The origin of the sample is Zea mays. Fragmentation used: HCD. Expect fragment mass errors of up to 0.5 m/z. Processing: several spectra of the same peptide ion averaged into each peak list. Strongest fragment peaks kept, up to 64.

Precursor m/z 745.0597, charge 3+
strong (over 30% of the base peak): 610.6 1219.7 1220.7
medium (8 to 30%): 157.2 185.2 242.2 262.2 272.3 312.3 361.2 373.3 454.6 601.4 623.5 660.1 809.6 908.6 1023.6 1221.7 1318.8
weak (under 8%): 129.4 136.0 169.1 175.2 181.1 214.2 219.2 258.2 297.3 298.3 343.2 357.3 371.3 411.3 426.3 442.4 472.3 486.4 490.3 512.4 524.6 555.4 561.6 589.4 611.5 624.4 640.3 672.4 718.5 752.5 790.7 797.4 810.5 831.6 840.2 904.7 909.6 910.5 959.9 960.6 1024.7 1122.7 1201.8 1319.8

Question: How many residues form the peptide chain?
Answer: The peptide has 20 residues.

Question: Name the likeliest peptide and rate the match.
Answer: ALLQEVNM[+15.9949]VPVDVGEHLTPR, probability 99%

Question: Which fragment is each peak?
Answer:
a2 or y1-H2O: 157.2
y1: 175.2
b2: 185.2
y2: 272.3
b3: 298.3
y5(2+): 312.3
y3: 373.3
b4: 426.3
y4: 486.4
y9(2+): 512.4
b5: 555.4
y11-H2O(2+): 601.4
y11(2+): 610.6
y5: 623.5
y5 13C: 624.4
y12(2+): 660.1
y6: 752.5
y14(2+): 790.7
y7: 809.6
y7 13C: 810.5
y15(2+): 840.2
y16(2+): 904.7
y8: 908.6
y8 13C: 909.6
y9: 1023.6
y9 13C: 1024.7
y10: 1122.7
y11-H2O: 1201.8
y11: 1219.7
y11 13C: 1220.7
y12: 1318.8
y12 13C: 1319.8